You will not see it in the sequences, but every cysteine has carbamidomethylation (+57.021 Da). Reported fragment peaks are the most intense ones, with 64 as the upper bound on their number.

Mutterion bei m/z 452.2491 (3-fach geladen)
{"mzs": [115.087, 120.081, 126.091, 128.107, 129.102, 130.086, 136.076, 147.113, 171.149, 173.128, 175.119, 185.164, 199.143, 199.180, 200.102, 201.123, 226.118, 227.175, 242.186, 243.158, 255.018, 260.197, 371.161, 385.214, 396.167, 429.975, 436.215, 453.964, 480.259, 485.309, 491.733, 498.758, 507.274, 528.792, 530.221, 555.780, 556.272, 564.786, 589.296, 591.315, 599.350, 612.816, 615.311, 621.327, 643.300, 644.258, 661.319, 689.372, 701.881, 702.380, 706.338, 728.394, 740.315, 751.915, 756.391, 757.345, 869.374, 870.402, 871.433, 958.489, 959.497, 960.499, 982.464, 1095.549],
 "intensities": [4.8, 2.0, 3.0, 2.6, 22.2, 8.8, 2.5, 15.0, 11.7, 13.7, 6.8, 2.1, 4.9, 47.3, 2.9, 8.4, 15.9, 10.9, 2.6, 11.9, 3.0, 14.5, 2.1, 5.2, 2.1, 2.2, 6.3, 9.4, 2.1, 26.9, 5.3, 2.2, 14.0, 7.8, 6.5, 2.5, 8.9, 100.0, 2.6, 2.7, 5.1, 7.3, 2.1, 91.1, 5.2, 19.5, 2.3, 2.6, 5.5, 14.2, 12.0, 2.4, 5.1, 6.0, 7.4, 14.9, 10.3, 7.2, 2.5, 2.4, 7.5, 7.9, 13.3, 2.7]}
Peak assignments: 129.102 y1-H2O; 130.086 y1-NH3; 147.113 y1; 199.180 a2; 226.118 PQ internal; 227.175 b2; 242.186 y2-H2O; 243.158 y4²⁺; 260.197 y2; 485.309 y4; 498.758 y8-NH3²⁺; 507.274 y8²⁺; 530.221 DREE internal; 555.780 y9-H2O²⁺; 556.272 y9-NH3²⁺; 564.786 y9²⁺; 599.350 y5; 612.816 y10-NH3²⁺; 621.327 y10²⁺; 728.394 y6; 756.391 b6; 1095.549 b9
Sequence: LLDREENPQLK
P(correct): 0.99
Also possible: none found
Modifications: none; Calculated monoisotopic mass: 1353.7252 Da; Mass error: +0.2 ppm; Matched intensity: 62%; Bonds covered: 8 of 10; Protein: Protocadherin alpha-10 (PCDHA10, Q9Y5I2); Protein positions: 198-208; Species: Homo sapiens; Neutral mass: 1353.725 Da; Order taken from the database: R4-E5, P8-Q9

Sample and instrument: The sample is from Homo sapiens. Proteolytic enzyme: trypsin. Method used for fragmentation: HCD.